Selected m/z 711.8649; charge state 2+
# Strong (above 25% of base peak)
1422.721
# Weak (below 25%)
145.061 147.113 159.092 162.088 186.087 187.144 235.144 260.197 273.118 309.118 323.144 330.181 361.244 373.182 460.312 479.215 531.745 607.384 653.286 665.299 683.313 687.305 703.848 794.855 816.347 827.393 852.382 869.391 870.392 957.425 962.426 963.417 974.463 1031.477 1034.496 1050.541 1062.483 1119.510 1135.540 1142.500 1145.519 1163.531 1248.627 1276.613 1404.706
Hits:
1. RTN(+0.98)AENEFVTIK | 0.98
PTMs: deamidation on N3; Elemental formula: C61H99N17O22; Mass error: +0.1 ppm; Matched intensity: 76%; Bond coverage: 7 of 11; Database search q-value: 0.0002; Protein: Keratin, type II cytoskeletal 1 (KRT1, P04264); Protein's organism: Homo sapiens; Order not shown by the fragments: R1-N3, A4-N6
Fragment annotation: y(1) at 147.113, y(2) at 260.197, y(3) at 361.244, y(4) at 460.312, y(5) at 607.384, y(9) at 1050.541, b(3) at 373.182, b(6) at 687.305, b(7) at 816.347, b(8) at 963.417, b(9) at 1062.483, b(9)++ at 531.745, b(10) at 1163.531, b(11) at 1276.613, b(10)-H2O at 1145.519, a(9) at 1034.496, a(10) at 1135.540, a(11) at 1248.627, prec at 1422.721

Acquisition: Taxonomy: Caenorhabditis elegans. Digestion was done with trypsin. Acquisition instrument: Q Exactive. The software merged each recognised isotope cluster into one peak at charge 1.